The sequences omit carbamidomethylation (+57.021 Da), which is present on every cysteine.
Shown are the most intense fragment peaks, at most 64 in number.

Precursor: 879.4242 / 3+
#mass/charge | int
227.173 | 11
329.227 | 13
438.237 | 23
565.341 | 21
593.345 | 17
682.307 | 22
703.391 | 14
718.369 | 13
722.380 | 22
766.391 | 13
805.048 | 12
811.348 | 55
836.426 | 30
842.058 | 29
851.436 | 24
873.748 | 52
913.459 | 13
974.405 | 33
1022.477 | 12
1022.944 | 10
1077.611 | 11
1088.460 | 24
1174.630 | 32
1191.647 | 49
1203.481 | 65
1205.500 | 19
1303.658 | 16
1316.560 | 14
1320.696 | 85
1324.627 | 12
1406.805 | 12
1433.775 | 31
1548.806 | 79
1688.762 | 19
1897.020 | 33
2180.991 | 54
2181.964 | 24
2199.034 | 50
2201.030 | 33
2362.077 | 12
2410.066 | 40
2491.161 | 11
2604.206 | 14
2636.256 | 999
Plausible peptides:
1. LLTQHENIKNEIDNYEEDYQK, 99%
Mods: none; Molecular formula: C114H174N30O42; Theoretical neutral mass: 2635.2402 Da; Error: +4.0 ppm; Intensity explained: 87%; Protein match: Spectrin beta chain, non-erythrocytic 1 (Sptbn1, Q62261); Residues the ladder does not order: T3-Q4, I8-K9, E17-D18, Q20-K21
Peaks accounted for:
y3 438.237
y5 682.307
y6 811.348
y7 974.405
y8 1088.460
y9 1203.481
y10 1316.560
y16++ 1022.477
y17 2180.991
y19 2410.066
b2 227.173
b5 593.345
b6 722.380
b7 836.426
b9 1077.611
b10 1191.647
b11 1320.696
b12 1433.775
b13 1548.806
b15++ 913.459
b18 2199.034
b19 2362.077
b10-NH3 1174.630
b11-NH3 1303.658
b13-NH3++ 766.391
b18-NH3 2181.964
p-NH3+++ 873.748
p 2636.256

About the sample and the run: Sample source (organism): Mus musculus. The digestion used trypsin. The instrument was timsTOF Pro. Peaks come from MaxQuant's processed lists, in which most multiply charged fragments are given as 1+.